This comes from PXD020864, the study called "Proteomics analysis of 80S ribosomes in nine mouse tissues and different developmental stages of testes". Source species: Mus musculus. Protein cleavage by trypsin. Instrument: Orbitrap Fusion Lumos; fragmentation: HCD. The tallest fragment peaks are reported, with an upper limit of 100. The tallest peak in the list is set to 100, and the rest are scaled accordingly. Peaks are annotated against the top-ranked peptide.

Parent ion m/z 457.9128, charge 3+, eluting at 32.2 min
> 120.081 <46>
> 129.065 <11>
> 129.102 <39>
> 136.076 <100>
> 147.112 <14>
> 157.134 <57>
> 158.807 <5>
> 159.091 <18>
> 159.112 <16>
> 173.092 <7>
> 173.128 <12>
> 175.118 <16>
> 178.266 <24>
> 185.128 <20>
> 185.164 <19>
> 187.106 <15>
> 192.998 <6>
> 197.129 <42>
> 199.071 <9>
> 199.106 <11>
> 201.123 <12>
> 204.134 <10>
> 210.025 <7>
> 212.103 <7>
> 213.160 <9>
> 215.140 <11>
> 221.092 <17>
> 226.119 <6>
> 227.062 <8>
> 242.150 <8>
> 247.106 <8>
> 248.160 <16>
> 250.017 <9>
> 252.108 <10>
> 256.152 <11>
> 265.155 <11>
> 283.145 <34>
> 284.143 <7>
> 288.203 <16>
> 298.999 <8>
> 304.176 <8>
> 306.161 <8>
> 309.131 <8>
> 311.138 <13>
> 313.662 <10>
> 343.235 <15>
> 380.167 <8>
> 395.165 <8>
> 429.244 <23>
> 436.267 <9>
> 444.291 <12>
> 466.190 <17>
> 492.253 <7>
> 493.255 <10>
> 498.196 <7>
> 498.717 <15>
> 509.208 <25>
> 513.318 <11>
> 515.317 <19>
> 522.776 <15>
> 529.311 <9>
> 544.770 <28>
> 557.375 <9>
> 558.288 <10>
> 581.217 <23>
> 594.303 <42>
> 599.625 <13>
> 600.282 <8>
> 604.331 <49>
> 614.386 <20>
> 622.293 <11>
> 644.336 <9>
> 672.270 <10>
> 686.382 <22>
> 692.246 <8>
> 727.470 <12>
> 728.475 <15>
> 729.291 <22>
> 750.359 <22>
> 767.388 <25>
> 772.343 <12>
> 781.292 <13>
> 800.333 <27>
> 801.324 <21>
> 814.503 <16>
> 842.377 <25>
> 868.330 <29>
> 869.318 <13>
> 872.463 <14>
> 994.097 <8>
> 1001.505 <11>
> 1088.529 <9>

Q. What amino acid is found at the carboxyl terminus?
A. K, lysine.

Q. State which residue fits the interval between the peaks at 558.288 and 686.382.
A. The separation is 128.094, consistent with lysine (K) at residue mass 128.095.

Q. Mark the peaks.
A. [(147.112, "y1 +K"), (204.134, "y2 +G"), (429.244, "y4 +PQ"), (558.288, "y5 +E"), (686.382, "y6 +K"), (872.463, "y7 +W"), (1001.505, "y8 +E"), (1088.529, "y9 +S"), (544.770, "y9^2+"), (594.303, "y10^2+ +V"), (185.128, "b2 +AL"), (129.102, "y1-H2O"), (187.106, "y2-NH3"), (492.253, "y8-H2O^2+"), (157.134, "a2"), (159.091, "imm(W)")]

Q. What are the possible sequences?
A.
1) ALVSEWKEPQGK - confident
Probably co-isolated: VSLVTAPVK, charge 2, m/z 457.29; its peaks: y3 343.235, y5 515.317, y6 614.386, y7 727.470, y8 814.503